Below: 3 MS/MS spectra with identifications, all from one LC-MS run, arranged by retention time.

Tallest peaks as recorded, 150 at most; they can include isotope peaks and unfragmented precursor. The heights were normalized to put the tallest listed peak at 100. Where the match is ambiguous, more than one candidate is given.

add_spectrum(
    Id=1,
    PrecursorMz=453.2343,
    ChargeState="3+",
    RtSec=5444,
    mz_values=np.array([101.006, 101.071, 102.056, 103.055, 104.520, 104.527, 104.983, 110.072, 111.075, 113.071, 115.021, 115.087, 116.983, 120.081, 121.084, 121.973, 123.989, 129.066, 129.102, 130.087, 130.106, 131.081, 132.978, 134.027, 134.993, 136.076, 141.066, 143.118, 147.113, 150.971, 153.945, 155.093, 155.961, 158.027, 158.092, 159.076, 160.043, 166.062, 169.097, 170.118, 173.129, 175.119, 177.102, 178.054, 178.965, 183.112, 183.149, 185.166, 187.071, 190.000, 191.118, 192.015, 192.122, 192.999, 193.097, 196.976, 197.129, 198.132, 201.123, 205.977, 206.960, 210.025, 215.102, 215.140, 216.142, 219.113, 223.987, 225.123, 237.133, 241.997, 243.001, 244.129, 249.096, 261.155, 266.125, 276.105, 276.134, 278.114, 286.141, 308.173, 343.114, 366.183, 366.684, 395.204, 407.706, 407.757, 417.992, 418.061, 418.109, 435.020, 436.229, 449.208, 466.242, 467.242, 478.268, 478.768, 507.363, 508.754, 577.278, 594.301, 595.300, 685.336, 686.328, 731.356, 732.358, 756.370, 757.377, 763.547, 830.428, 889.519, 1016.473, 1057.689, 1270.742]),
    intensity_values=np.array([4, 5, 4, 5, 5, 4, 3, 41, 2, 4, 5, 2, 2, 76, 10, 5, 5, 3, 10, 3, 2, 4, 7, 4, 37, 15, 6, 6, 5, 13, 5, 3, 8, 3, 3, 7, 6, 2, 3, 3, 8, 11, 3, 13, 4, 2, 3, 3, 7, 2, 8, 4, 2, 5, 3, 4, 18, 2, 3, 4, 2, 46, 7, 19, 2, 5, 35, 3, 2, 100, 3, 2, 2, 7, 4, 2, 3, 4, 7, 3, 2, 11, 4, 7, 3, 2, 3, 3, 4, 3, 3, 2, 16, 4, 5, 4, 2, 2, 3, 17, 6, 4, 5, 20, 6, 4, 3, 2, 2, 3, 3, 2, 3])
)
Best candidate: ELVDAVHQAGYR
Assignment confidence: confident
Fragment ions: 110.072 [immonium H] | 731.356 [y6] | 215.140 [a2] | 594.301 [y5] | 466.242 [y4] | 136.076 [immonium Y] | 175.119 [y1] | 366.183 [y6++] | 395.204 [y3] | 286.141 [int(VDA)] | 732.358 [y6 isotope] | 595.300 [y5 isotope] | 101.071 [immonium Q] | 467.242 [y4 isotope] | 102.056 [a1] | 366.684 [y6++ isotope] | 158.092 [y1-NH3] | 577.278 [y5-NH3] | 308.173 [int(AVH)] | 436.229 [int(AVHQ)] | 225.123 [b2-H2O] | 508.754 [y9++] | 111.075 [immonium H isotope] | 830.428 [y7] | 216.142 [a2 isotope]

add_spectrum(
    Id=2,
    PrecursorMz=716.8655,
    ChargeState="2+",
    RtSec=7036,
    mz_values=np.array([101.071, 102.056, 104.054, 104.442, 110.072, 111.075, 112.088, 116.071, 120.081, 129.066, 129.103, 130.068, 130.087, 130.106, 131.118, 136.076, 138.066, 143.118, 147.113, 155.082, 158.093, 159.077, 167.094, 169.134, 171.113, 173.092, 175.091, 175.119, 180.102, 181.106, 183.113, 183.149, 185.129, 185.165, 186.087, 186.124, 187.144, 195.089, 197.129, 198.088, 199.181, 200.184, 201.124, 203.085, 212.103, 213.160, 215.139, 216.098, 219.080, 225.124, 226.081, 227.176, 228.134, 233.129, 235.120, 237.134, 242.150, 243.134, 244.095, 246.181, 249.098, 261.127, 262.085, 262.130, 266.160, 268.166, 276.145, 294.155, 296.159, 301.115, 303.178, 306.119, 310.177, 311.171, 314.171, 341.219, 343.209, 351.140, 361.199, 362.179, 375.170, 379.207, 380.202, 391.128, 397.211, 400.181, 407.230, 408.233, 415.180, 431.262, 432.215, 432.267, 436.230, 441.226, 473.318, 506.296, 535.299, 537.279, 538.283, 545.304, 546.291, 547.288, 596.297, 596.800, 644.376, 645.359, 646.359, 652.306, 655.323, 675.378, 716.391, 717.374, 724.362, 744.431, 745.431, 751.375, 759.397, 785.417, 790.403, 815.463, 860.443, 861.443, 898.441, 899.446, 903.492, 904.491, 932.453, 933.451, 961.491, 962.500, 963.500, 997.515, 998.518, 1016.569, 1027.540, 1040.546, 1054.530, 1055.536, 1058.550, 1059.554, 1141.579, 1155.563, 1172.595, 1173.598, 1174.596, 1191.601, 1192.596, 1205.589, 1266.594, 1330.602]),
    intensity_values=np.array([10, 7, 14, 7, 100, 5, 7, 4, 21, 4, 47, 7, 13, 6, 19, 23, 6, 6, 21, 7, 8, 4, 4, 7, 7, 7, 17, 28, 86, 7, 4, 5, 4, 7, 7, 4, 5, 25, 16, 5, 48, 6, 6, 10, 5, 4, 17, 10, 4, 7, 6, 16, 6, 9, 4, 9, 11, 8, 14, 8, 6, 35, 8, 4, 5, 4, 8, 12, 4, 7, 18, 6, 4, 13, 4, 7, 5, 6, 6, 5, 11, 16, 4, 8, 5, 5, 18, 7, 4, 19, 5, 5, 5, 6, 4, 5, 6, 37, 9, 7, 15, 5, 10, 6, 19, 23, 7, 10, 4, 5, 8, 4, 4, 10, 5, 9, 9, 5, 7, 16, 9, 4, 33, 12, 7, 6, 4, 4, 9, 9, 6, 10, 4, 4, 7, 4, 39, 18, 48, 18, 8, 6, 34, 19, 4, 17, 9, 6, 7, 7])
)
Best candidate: LQHGVFVDGTFGR
Assignment confidence: probable
Fragment ions: 110.072 [immonium H] | 1054.530 [b10] | 537.279 [y5] | 898.441 [y8] | 175.119 [y1] | 120.081 [immonium F] | 1055.536 [b10 isotope] | 1191.601 [y11] | 379.207 [b3] | 294.155 [int(HGV)] | 899.446 [y8 isotope] | 242.150 [b2] | 101.071 [immonium Q] | 997.515 [y9] | 596.297 [y11++] | 652.306 [y6] | 1192.596 [y11 isotope] | 751.375 [y7] | 538.283 [y5 isotope] | 158.093 [y1-NH3] | 225.124 [b2-NH3] | 112.088 [immonium R-NH3] | 408.233 [a4] | 596.800 [y11++ isotope] | 361.199 [b3-H2O] | 441.226 [int(HGVF)] | 535.299 [b5] | 436.230 [b4] | 111.075 [immonium H isotope] | 362.179 [b3-NH3] | 998.518 [y9 isotope]
Further peaks fit a co-eluting peptide: IM(+15.99)NPTTDVLEQR, charge 2, m/z 716.86; its peaks: 261.127 [b2] | 303.178 [y2] | 375.170 [b3] | 545.304 [y4] | 644.376 [y5] | 759.397 [y6] | 860.443 [y7] | 961.491 [y8] | 1058.550 [y9] | 1172.595 [y10]

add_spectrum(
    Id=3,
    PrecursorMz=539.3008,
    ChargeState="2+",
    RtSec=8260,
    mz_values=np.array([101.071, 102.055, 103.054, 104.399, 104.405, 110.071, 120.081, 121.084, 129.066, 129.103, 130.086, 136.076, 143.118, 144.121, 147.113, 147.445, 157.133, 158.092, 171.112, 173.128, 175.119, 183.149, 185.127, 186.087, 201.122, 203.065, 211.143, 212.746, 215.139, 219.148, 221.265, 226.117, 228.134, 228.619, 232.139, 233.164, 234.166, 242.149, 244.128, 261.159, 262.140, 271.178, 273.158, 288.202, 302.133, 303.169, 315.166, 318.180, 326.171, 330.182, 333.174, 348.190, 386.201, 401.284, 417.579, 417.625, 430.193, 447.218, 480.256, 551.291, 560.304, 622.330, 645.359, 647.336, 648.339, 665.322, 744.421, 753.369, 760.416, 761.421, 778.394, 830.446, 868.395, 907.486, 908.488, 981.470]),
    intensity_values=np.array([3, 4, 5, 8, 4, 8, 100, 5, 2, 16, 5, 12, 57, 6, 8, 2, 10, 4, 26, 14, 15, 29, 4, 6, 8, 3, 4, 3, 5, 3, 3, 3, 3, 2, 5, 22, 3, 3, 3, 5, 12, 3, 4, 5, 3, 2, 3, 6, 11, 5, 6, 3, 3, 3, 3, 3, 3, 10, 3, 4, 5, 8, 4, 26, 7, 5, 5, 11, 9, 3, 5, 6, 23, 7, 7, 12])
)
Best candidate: QIEYLLGNK
Assignment confidence: probable
Fragment ions: 647.336 [b5] | 129.103 [y1-H2O] | 136.076 [immonium Y] | 760.416 [b6] | 147.113 [y1] | 648.339 [b5 isotope] | 318.180 [y3] | 130.086 [y1-NH3] | 261.159 [y2] | 102.055 [immonium E] | 761.421 [b6 isotope] | 101.071 [a1] | 244.128 [y2-NH3] | 242.149 [b2]

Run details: This one is from Bordetella bronchiseptica. Digestion of the proteins employed trypsin. Mass spectrometer used: Q Exactive.